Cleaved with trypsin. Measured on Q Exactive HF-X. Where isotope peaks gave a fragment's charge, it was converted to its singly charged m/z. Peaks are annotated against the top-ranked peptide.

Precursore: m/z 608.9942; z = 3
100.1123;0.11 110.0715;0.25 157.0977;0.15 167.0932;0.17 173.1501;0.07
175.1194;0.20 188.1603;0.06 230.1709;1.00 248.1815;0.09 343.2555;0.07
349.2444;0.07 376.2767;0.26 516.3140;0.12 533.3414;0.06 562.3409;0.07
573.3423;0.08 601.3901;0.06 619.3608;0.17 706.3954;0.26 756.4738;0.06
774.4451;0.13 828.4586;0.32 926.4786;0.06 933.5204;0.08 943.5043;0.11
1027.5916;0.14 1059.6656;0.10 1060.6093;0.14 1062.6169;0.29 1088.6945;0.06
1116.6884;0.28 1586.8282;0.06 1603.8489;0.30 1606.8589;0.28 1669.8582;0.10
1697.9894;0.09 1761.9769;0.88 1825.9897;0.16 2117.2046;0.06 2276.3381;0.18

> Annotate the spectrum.
| m/z | ion |
|---|---|
| 376.28 | y1 |
| 562.34 | y3 |
| 619.36 | y4 |
| 706.40 | y5 |
| 933.52 | y7 |
| 533.34 | b2 |
| 516.31 | b2-NH3 |
| 828.46 | b5-CH4SO |
| 349.24 | a1 |
| 230.17 | intact tag |

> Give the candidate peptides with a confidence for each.
* (tmt)-FRPM(ox)DNLSGGEK(tmt) (99%)

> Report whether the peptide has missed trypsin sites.
No, none.

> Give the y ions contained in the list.
y1, y3, y4, y5 and y7.